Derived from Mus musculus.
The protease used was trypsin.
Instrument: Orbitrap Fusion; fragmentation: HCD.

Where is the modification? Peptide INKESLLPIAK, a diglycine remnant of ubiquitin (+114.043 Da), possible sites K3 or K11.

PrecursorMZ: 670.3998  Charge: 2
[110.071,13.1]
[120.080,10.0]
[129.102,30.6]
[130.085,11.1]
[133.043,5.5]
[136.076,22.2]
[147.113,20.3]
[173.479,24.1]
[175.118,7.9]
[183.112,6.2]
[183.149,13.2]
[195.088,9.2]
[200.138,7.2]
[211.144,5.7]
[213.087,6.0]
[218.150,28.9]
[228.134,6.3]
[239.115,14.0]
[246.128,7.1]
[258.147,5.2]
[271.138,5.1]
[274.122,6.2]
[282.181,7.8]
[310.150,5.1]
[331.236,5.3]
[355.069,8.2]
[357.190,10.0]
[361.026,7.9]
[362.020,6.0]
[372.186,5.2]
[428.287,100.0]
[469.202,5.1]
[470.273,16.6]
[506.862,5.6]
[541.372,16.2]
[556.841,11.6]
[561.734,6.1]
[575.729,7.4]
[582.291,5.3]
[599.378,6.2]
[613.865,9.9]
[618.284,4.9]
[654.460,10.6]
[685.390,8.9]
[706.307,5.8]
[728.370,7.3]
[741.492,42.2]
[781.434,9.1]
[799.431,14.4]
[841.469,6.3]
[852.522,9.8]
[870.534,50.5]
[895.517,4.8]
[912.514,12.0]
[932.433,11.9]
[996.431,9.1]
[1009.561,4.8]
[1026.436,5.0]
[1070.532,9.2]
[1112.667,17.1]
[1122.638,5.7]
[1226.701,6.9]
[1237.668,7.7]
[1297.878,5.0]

When tested against y4 at 428.287, y7 at 741.492 and y8 at 870.534, the placement at K3 holds and the placement at K11 does not. It sits on K3: INK[+114.0429]ESLLPIAK.

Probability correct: 0.99
Interpreted peaks:
129.102,y1-H2O
130.085,y1-NH3
147.113,y1
183.149,internal-LP-CO
200.138,a2
211.144,internal-LP
218.150,y2
228.134,b2
282.181,internal-PIA
331.236,y3
357.190,internal-NK[+114.0429]
372.186,internal-K[+114.0429]E
428.287,y4
470.273,b3
541.372,y5
556.841,y9++
582.291,b4-NH3
613.865,y10++
654.460,y6
741.492,y7
781.434,b6-H2O
799.431,b6
852.522,y8-H2O
870.534,y8
912.514,b7
1009.561,b8
1112.667,y9
1122.638,b9
1226.701,y10